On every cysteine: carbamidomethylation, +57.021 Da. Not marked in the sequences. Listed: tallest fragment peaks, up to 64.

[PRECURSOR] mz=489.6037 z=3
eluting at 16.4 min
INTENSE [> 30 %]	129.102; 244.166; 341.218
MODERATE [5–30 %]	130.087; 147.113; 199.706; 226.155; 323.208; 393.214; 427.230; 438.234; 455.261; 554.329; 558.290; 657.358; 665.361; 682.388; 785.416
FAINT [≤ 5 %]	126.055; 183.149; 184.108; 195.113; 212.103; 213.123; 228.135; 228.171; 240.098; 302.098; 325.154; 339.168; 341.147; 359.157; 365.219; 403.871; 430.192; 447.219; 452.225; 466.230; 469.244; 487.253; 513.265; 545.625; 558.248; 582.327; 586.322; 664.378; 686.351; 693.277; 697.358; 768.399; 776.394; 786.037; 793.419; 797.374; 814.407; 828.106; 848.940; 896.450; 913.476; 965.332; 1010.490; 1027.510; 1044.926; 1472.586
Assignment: VKKDDAQQVNPPK, confident, 99%
Calculated mass: 1465.7889 Da
Precursor mass error: +0.3 ppm
Bond coverage: 9 of 12
Measured neutral mass: 1465.789 Da
Residues the ladder does not order: V1-K2, K3-D5
Annotation: {"341.218": "y(3)", "129.102": "y(1)-H2O", "244.166": "y(2)", "455.261": "y(4)", "682.388": "y(6)", "665.361": "y(6)-NH3", "554.329": "y(5)", "438.234": "y(4)-NH3", "147.113": "y(1)", "226.155": "y(2)-H2O", "785.416": "b(7)", "130.087": "y(1)-NH3", "323.208": "y(3)-H2O", "393.214": "b(7)^2", "657.358": "b(6)", "427.230": "int AQQV", "913.476": "b(8)", "228.171": "b(2)", "793.419": "y(7)-NH3", "896.450": "b(8)-NH3", "195.113": "int PP", "359.157": "int KDD", "212.103": "int NP", "487.253": "int KKDD", "586.322": "b(5)", "184.108": "int NP-CO", "302.098": "int DDA", "430.192": "int KDDA", "228.135": "y(4)^2"}

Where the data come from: Sample from Schistosoma mansoni. Digest: trypsin.